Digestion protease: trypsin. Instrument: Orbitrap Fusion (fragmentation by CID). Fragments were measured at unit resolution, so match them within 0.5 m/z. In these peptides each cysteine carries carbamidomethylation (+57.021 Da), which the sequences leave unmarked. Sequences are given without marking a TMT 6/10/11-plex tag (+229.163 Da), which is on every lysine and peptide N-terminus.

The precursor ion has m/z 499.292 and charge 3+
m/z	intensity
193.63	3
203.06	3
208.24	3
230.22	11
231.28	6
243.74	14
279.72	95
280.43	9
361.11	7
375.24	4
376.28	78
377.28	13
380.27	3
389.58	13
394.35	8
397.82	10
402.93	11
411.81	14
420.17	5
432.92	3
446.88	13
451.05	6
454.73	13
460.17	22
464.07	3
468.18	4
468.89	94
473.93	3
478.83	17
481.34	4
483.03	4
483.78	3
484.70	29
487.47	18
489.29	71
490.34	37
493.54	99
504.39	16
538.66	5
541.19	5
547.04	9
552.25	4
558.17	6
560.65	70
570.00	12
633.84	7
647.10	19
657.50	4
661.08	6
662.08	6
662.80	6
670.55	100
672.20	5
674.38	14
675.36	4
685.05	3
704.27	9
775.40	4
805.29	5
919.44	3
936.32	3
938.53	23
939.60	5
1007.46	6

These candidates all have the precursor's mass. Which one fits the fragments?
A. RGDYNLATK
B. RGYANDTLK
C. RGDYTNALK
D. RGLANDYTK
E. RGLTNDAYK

C. Matched b and y ion counts: 9 for A, 6 for B, 16 for C, 3 for D and 6 for E.

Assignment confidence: firm
Identified fragments: b1++ (193.63), b3++ (279.72), b4++ (361.11), y1 (376.28), y1 M+1 (377.28), b5-H2O++ (402.93), b5++ (411.81), b6-NH3++ or b6-H2O++ (460.17), b6++ (468.89), y2 (489.29), precursor-H2O+++ (493.54), b7++ (504.39), b8++ (560.65), y4 (674.38), y4 M+1 (675.36), y5 (775.40), b6-NH3 (919.44), y6 (938.53), y6 M+1 (939.60), b7 (1007.46)